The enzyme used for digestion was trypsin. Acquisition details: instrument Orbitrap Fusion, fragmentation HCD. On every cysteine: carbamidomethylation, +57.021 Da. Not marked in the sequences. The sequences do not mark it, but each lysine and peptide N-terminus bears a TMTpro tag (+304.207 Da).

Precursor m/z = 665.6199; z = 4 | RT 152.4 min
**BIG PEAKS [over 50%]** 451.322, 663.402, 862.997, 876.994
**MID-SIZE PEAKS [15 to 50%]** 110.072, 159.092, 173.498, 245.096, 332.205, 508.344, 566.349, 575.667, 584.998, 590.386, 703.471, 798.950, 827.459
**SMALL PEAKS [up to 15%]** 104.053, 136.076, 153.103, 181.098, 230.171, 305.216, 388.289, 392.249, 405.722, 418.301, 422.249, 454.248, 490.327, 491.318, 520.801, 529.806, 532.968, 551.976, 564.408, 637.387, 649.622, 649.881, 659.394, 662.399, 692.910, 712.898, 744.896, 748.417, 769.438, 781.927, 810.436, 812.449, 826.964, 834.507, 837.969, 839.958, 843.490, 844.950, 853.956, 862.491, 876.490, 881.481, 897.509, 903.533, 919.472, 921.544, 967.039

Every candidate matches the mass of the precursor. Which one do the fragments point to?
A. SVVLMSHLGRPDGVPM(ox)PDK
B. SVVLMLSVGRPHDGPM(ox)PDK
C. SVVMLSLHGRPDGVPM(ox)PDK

Best fit: A
Series b and y, matched ions: 22 for A, 14 for B and 20 for C.

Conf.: 0.99
Peak identities: imm(M) at 104.053, imm(H) at 110.072, int. PM(ox) at 245.096, cleaved tag at 305.216, y3(2+) at 332.205, b1 at 392.249, y4(2+) at 405.722, y5-CH4SO(2+) at 422.249, y1 at 451.322, y5(2+) at 454.248, b2 at 491.318, b7-H2O(2+) at 520.801, b7(2+) at 529.806, b12(3+) at 532.968, b13(3+) at 551.976, y2 at 566.349, b14(3+) at 584.998, b3 at 590.386, precursor-CH4SO(4+) at 649.622, y3 at 663.402, b10(2+) at 692.910, b4 at 703.471, y11-CH4SO(2+) at 712.898, y11(2+) at 744.896, b12(2+) at 798.950, y4 at 810.436, b13(2+) at 827.459, b5 at 834.507, y5-CH4SO at 843.490, b14(2+) at 876.994, b6-H2O at 903.533, b6 at 921.544